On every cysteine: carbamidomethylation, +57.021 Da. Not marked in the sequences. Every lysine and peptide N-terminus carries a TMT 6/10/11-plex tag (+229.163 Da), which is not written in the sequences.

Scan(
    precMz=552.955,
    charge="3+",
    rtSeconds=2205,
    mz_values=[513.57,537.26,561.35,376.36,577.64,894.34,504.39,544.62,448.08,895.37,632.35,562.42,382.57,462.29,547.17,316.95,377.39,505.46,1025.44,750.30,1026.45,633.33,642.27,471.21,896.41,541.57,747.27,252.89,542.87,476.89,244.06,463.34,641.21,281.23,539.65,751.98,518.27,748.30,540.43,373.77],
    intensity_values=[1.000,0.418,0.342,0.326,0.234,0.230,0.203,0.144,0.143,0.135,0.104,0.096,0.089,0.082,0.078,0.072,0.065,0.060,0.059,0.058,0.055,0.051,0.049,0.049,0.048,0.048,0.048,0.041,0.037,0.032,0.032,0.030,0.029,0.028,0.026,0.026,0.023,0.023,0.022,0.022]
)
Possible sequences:
1. CEDLFMAGQK (0.99)
Modified residues: only the fixed ones
Theoretical neutral mass: 1655.8417 Da
Bonds covered: 6 of 9
Source protein: Inactive tyrosine-protein kinase PEAK1 (PEAK1, Q9H792)
Organism: Homo sapiens
Peak assignments:
376.36	y1
561.35	y3
281.23	y3++
632.35	y4
382.57	y5++
747.27	b4
894.34	b5
448.08	b5++
1025.44	b6
513.57	b6++
577.64	b8++
641.21	b9++
504.39	y2 or b6-H2O++
377.39	y1 13C
562.42	y3 13C
633.33	y4 13C
748.30	b4 13C
895.37	b5 13C

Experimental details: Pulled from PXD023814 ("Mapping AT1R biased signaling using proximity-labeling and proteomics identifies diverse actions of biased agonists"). The specimen is from Homo sapiens. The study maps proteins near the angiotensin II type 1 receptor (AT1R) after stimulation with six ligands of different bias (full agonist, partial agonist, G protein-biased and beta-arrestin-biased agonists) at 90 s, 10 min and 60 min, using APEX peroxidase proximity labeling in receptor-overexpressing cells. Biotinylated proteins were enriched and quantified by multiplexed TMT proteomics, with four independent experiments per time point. Digest: trypsin. The fragments were produced by CID. The fragment scans are low resolution (about ±0.5 m/z).